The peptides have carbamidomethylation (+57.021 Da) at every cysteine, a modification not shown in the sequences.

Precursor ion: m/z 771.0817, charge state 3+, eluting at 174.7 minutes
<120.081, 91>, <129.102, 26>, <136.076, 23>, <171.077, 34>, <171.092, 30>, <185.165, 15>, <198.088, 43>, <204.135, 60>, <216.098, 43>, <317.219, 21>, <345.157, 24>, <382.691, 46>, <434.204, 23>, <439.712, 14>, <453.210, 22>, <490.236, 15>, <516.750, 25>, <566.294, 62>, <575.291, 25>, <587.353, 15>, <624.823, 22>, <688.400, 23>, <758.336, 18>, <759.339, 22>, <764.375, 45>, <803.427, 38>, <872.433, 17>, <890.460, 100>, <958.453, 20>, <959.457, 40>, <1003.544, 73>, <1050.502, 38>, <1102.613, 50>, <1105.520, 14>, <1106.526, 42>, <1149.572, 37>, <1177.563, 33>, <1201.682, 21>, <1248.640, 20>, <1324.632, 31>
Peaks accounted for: 1003.54 (y10), 1102.61 (y11 +V), 129.10 (y1-H2O)
Proposed peptide: SLCGQDHIIKGVSVNISTASPK [tentative, 60%]

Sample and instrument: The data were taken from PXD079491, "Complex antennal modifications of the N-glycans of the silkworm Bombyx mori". Sample origin: Bombyx mori. The sample: extract: HILIC glycopeptide enrichment, trypsin in-solution digest. Proteins were digested with trypsin. Acquisition: HCD on Q Exactive HF.